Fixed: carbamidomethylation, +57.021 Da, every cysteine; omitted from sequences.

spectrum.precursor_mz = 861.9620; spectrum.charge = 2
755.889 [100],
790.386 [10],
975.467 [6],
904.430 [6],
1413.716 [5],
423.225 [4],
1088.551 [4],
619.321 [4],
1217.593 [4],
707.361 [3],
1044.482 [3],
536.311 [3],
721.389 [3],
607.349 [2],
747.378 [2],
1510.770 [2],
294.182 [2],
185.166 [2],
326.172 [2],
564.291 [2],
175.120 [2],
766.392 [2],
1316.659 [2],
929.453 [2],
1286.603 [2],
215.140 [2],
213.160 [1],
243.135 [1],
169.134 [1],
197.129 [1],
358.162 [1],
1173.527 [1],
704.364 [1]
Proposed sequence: LVPPVELANPENQFR
Confidence: confident, 99%
Alternative assignments: none close
Elemental formula: C78H123N21O23
Matched intensity: 91%
Bond coverage: 10 of 14
Taxon: Homo sapiens
Neutral mass: 1721.909 Da
Residues whose order the peaks leave open: L1-V2, P10-E11, N12-F14
Peak identities: 755.889 (y13 2+), 790.386 (y6), 975.467 (y8), 904.430 (y7), 1413.716 (y12), 423.225 (PPVE internal), 1088.551 (y9), 1217.593 (y10), 707.361 (y12 2+), 536.311 (PPVEL internal), 607.349 (PPVELA internal), 747.378 (y13-NH3 2+), 1510.770 (y13), 294.182 (VPP internal), 185.166 (a2), 326.172 (PVE internal), 564.291 (y4), 175.120 (y1), 1316.659 (y11), 215.140 (EL-CO internal), 213.160 (b2), 243.135 (EL internal), 169.134 (VP-CO internal), 197.129 (VP internal)

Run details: Biological source: Homo sapiens. The experiment used HCD for fragmentation.